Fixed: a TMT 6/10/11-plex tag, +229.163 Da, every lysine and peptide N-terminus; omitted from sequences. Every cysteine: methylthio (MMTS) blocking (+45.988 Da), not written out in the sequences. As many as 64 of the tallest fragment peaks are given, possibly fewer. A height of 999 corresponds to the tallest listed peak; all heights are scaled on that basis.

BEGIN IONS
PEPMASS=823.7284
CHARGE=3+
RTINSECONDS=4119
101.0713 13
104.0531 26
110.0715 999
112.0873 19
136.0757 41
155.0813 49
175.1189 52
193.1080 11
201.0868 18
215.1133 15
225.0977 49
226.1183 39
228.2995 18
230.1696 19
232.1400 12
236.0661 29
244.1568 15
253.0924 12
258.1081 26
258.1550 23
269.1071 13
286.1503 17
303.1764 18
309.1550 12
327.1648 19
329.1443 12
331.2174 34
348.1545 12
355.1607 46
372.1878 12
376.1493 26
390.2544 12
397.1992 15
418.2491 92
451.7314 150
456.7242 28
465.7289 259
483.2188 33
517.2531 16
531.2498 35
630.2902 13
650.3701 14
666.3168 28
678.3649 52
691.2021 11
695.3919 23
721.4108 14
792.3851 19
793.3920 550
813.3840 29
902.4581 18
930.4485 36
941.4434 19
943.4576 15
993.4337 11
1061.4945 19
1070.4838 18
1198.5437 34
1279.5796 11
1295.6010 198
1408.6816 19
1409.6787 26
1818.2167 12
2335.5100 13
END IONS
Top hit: TSPYDHMLPGAEQFAEYAGR (confidence 0.99)
Molecular formula: C107[13C]4H162N27[15N]O34S
Monoisotopic mass: 2468.1633 Da
Intensity explained: 87%
Measured neutral mass: 2468.163 Da
Residues whose order the peaks leave open: P3-Y4, G10-A11, A15-Y17
What each peak is: 175.1189 -> y1, 232.1400 -> y2, 303.1764 -> y3, 666.3168 -> y6, 813.3840 -> y7, 941.4434 -> y8, 1070.4838 -> y9, 1198.5437 -> y11, 1295.6010 -> y12, 1408.6816 -> y13, 331.2174 -> b1, 418.2491 -> b2, 678.3649 -> b4, 793.3920 -> b5, 930.4485 -> b6, 465.7289 -> b6++, 1061.4945 -> b7, 531.2498 -> b7++, 215.1133 -> y2-NH3, 286.1503 -> y3-NH3, 456.7242 -> b6-H2O++, 390.2544 -> a2, 650.3701 -> a4, 902.4581 -> a6, 155.0813 -> internal-PG, 201.0868 -> internal-AE, 225.0977 -> internal-DH-CO, 226.1183 -> internal-PGA, 253.0924 -> internal-DH, 258.1081 -> internal-EQ, 269.1071 -> internal-HM, 329.1443 -> internal-AEQ, 348.1545 -> internal-SPY, 355.1607 -> internal-PGAE, 376.1493 -> internal-PYD, 483.2188 -> internal-PGAEQ, 630.2902 -> internal-PGAEQF, 101.0713 -> Imm-Q, 104.0531 -> Imm-M, 110.0715 -> Imm-H, 112.0873 -> Imm-R-NH3, 136.0757 -> Imm-Y, 230.1696 -> intact tag, 1409.6787 -> y13 isotope

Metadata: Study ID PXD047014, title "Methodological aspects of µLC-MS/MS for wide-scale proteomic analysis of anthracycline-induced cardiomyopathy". The sample material stems from Oryctolagus cuniculus. LV myocardium lysed in SDC/urea, TCEP/MMTS, acetone precipitation, Lys-C/trypsin digestion, TMT 10-plex labelling and pooling, high-pH reversed-phase fractionation, microflow (HALO C18, 1 mm) or nanoflow LC on Q Exactive Plus, positive mode MS2. Conditions of this sample: strain: New Zealand White; material: left ventricular myocardium; tmt channels: daunorubicin-treated and saline control, 3 animals each. Protease for the digest: trypsin. Fragmentation used: HCD.